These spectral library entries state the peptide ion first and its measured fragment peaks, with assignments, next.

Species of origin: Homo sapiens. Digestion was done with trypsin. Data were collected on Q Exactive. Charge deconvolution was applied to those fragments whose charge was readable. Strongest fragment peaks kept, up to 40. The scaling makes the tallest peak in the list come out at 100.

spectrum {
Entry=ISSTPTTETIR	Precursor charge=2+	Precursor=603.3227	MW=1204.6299
mz	Relative intensity	label
101.071	13.2
115.051	12.0
127.050	9.9
129.103	38.1
130.087	16.5
136.076	50.2
142.123	7.4
147.113	41.9
158.093	10.9	y1-17
169.134	7.5
171.113	7.5
173.129	28.6	a2
175.120	59.0	y1
183.113	7.4	b2-18
197.129	9.3
201.124	33.4	b2
215.139	12.0
229.119	10.4
237.124	8.2
242.150	24.0
244.130	21.7
244.167	16.8
246.156	10.8
258.108	14.6
259.093	7.6
260.198	12.6
270.145	10.8	b3-18
325.189	19.9
343.201	17.1
361.245	31.9
403.204	9.4
404.229	8.5
564.280	18.5
574.265	10.2
585.308	7.7
619.338	7.9	y5
720.385	12.8	y6
817.443	100.0	y7
1005.516	14.4	y9
1092.547	16.5	y10
}
Match confidence: very high

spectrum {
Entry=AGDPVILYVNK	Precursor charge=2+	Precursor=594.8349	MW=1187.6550
mz	Relative intensity	label
101.072	28.4	a2
102.055	10.5
104.053	9.8
110.072	22.9
120.081	27.3
129.066	15.3	b2
129.103	100.0	y1-18
130.087	17.3	y1-17
136.076	46.2	imm Y
147.113	29.9	y1
155.082	8.2
169.134	34.6
173.129	10.2
175.120	34.3
183.113	8.9
185.165	16.5
192.102	7.8
197.129	25.6
200.140	11.4
201.124	10.8
213.161	8.7
226.119	8.5
244.093	9.7	b3
261.156	15.3	y2
310.213	8.3	internal-PVI
311.171	8.8
312.152	8.2
375.167	10.6
426.221	22.2
523.290	8.1	y4
614.306	8.9
627.384	17.8
638.298	10.7
695.322	21.6
749.456	15.8	y6
760.457	13.1
795.391	11.1
826.391	9.0
906.429	7.6
1189.593	42.9
}
Match confidence: very high

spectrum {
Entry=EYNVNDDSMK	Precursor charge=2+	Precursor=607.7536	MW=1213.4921
mz	Relative intensity	label
102.055	20.9	a1
110.072	11.2
120.081	6.8
129.066	7.6
129.103	100.0	y1-18
130.087	21.2	y1-17
136.076	89.8	imm Y
147.077	9.4
147.113	36.6	y1
169.097	7.5
175.120	37.1
185.056	6.9
186.088	11.3
186.124	16.4
187.072	9.6
187.108	8.1
199.181	7.8
202.086	8.7
242.078	9.0
247.108	60.8
258.145	6.9
265.119	53.3	a2
275.103	28.0	b2-18
278.115	8.2	internal-YN
278.155	9.8	y2
293.114	8.2	b2
299.171	10.6
310.176	13.7
365.185	17.2	y3
371.120	13.7
389.147	44.9	b3-18
429.247	13.2
480.213	14.6	y4
595.241	13.2	y5
692.258	8.1	y6-17
709.283	42.6	y6
732.350	8.1
808.351	10.5	y7
871.429	29.7
922.396	15.2	y8
}
Match confidence: very high